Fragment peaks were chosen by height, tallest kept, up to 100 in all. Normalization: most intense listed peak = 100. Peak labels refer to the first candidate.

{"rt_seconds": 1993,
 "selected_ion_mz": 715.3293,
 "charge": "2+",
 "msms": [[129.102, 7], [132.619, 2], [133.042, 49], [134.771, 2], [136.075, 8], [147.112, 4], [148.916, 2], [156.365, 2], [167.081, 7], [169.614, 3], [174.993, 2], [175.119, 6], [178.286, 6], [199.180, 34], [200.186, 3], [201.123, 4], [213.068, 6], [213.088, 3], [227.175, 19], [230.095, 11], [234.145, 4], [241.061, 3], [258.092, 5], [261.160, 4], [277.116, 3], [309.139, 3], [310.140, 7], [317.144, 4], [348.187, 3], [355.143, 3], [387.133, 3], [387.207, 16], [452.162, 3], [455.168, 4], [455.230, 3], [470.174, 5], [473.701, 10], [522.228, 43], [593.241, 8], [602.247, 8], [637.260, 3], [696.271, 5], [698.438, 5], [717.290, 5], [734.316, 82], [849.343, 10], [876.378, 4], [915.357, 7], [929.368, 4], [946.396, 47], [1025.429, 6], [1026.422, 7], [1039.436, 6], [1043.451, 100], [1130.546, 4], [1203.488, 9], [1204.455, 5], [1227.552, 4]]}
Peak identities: y9 = 1043.451 | y6 = 734.316 | imm. C(cam) = 133.042 | y8 = 946.396 | y9^2+ = 522.228 | a2 = 199.180 | b2 = 227.175 | b3 = 387.207 | int. C(cam)P-CO = 230.095 | y8^2+ = 473.701 | y7 = 849.343 | y10 = 1203.488 | y10-H2O^2+ = 593.241 | y10^2+ = 602.247 | y1-H2O = 129.102 | y9-NH3 = 1026.422 | int. PPD = 310.140 | y9-H2O = 1025.429 | int. C(cam)PPD = 470.174 | int. C(cam)P = 258.092 | int. PPDPC(cam)E = 696.271 | y6-NH3 = 717.290 | y1 = 147.112 | y2 = 234.145 | y8-NH3 = 929.368 | y5 = 637.260 | int. PC(cam)E = 387.133 | y3 = 348.187 | int. PD = 213.088 | int. C(cam)PP = 355.143
Candidate sequences:
- LIC(cam)PPDPC(cam)ENSK [99%]
Chemical formula: C59H96N16O21S2
Calculated monoisotopic mass: 1428.6377 Da
Error: +4.4 ppm
Intensity explained: 82%
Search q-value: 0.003
Order not fixed by the main ion series: C8-E9

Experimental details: The digesting enzyme was trypsin. The data come from Orbitrap Fusion Lumos.